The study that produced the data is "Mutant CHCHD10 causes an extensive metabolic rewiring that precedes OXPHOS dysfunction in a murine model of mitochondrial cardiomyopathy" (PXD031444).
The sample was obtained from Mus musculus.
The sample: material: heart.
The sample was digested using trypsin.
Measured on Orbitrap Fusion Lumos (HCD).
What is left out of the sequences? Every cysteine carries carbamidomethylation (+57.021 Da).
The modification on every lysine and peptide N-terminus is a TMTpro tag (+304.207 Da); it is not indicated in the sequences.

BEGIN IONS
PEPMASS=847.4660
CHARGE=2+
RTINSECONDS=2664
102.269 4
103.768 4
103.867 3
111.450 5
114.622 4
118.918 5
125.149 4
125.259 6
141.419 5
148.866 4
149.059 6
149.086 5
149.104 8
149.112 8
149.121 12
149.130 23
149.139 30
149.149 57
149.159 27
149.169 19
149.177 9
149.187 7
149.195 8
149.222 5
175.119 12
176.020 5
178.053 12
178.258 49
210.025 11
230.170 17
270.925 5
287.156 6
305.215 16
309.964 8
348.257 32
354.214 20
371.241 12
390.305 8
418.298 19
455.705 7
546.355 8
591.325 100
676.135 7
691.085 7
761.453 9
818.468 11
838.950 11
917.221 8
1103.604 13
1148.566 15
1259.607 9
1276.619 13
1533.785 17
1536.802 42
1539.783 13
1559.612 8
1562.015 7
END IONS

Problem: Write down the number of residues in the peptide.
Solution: Residues: 13.

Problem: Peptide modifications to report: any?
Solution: No reportable modification.

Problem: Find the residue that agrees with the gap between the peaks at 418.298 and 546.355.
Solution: Taking the difference yields 128.057, in agreement with glutamine (Q), residue mass 128.059.

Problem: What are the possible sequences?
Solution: LQNTGVADGYPVR (0.99)

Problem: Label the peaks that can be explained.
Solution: 175.12 y1 | 305.22 intact tag | 354.21 y3-NH3 | 371.24 y3 | 390.31 a1 | 418.30 b1 | 546.36 b2 | 591.33 y5 | 761.45 b4 | 818.47 b5 | 838.95 prec-NH3²⁺ | 1103.60 b8 | 1148.57 y11 | 1259.61 y12-NH3 | 1276.62 y12